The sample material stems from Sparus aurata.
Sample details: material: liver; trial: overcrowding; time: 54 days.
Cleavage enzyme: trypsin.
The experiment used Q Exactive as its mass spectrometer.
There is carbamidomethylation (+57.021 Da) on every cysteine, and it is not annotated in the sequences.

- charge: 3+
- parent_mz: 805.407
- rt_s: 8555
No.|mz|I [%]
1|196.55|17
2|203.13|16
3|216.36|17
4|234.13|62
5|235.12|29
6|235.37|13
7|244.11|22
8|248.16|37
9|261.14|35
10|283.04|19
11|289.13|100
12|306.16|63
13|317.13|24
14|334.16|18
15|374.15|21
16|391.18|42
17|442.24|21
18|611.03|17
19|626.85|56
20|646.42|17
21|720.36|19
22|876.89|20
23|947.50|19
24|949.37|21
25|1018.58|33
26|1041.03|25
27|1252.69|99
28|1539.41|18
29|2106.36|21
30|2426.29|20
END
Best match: WFGMLSDEPVPHADSVLTALTK - fairly high, 90%
Molecular formula: C110H168N26O33S; Calculated monoisotopic mass: 2413.1988 Da; Intensity explained: 44%; Cleavages seen: 6 of 21; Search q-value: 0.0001; Precursor neutral mass: 2413.199 Da
Peak assignments:
235.12	internal PH
248.16	y2
306.16	a2
334.16	b2
391.18	b3
626.85	y12++
646.42	y6
1018.58	y10
1041.03	y20++
1252.69	y12